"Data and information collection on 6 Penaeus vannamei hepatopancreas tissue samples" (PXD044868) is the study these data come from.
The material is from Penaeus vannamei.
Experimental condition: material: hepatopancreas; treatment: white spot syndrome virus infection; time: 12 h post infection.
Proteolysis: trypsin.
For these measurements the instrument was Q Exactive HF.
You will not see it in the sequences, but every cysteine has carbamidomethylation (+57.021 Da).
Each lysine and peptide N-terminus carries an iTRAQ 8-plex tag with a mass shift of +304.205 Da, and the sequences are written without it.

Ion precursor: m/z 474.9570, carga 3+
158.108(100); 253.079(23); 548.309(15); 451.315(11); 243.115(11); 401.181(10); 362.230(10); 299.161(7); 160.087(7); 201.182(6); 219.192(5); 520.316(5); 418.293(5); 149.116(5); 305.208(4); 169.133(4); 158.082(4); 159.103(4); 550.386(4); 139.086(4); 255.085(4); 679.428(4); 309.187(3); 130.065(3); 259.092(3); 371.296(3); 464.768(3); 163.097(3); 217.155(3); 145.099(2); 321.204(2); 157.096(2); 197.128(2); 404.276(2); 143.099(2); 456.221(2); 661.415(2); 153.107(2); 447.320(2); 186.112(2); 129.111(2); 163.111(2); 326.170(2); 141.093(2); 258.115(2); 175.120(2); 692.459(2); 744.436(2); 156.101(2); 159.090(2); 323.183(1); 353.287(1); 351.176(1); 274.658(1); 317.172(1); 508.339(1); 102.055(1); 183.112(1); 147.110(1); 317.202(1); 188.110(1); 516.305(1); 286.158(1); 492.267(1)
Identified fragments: 451.32 is y1+ +K; 550.39 is y2+ +V; 679.43 is y3+ +E; 362.23 is b1+ +G; 548.31 is b2+ +W; 744.44 is b4+ +PV; 661.42 is y3-H2O+; 520.32 is a2+; 102.06 is Imm-E; 159.09 is Imm-W
Putative peptide: GWPVEVK - near certain
Mods: only the fixed ones; Chemical formula: C53[13C]14H107N15[15N]2O16; Calculated monoisotopic mass: 1421.8492 Da; Bond coverage: 5 of 6; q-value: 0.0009; Neutral mass: 1421.849 Da; Order not shown by the fragments: P3-V4